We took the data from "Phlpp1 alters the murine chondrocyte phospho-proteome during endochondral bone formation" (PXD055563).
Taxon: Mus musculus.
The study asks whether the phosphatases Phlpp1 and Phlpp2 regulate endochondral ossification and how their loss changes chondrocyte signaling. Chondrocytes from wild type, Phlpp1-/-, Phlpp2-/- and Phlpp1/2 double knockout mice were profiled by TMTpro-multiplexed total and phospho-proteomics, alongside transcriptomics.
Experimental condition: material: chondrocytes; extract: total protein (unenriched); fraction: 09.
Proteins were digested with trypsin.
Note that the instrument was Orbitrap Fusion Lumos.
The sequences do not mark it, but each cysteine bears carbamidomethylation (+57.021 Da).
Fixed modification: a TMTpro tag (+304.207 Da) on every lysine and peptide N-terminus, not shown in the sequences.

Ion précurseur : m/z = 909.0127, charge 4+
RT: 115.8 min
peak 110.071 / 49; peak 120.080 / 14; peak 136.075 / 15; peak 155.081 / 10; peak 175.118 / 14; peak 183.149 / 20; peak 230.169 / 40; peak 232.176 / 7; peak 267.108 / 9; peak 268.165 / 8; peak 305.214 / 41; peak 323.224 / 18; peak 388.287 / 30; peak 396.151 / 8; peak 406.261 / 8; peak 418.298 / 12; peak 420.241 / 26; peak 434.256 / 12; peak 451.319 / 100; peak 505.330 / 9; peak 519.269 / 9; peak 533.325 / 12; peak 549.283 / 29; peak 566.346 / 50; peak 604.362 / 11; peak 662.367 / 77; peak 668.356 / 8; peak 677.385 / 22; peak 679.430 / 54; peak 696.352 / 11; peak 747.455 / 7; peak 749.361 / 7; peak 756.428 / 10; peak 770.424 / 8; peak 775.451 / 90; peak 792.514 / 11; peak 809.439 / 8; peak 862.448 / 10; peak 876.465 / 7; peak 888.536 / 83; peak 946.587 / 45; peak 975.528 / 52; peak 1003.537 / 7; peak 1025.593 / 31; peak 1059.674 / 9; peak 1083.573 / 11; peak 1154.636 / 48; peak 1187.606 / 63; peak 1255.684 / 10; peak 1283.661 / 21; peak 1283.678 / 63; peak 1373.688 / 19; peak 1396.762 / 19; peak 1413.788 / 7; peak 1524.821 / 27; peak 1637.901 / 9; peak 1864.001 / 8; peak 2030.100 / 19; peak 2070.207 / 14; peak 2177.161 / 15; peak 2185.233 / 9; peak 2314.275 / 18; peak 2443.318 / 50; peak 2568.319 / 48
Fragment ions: immonium H (110.071), GP internal (155.081), HE internal (267.108), IGP internal (268.165), whole tag (305.214), HEE internal (396.151), b1+ (420.241), y1+ (451.319), a2+ (505.330), b2+ (533.325), y2+ (566.346), b3+ (662.367), y3+ (679.430), a4+ (747.455), b4+ (775.451), y4+ (792.514), b5+ (888.536), y6+ (946.587), b6+ (1025.593), y7+ (1059.674), b7+ (1154.636), a8+ (1255.684), b8+ (1283.678), b9+ (1396.762), b10+ (1524.821), b11+ (1637.901), b12+ (2070.207), b13+ (2185.233), b14+ (2314.275), b15+ (2443.318)
Possible sequences: {"DIEIIHEELQLKDEEMIGPILDK": "99%"}
PTMs: only the fixed ones; Chemical formula: C144[13C]21H273N31[15N]6O50S; Explained intensity: 63%; Bond coverage: 21 of 22; From protein: Obg-like ATPase 1 (Ola1, Q9CZ30); Protein positions: 144-166; Protein's organism: Mus musculus; Residues the ladder does not order: G18-P19
Probably co-isolated: EDFPQKWPDLLTEMVNR (3+), giving y1+ (175.118), y4+ (519.269), b2+ (549.283), b3+ (696.352), y6+ (749.361), y7+ (862.448), y8+ (975.528), y10+ (1187.606), y11+ (1373.688)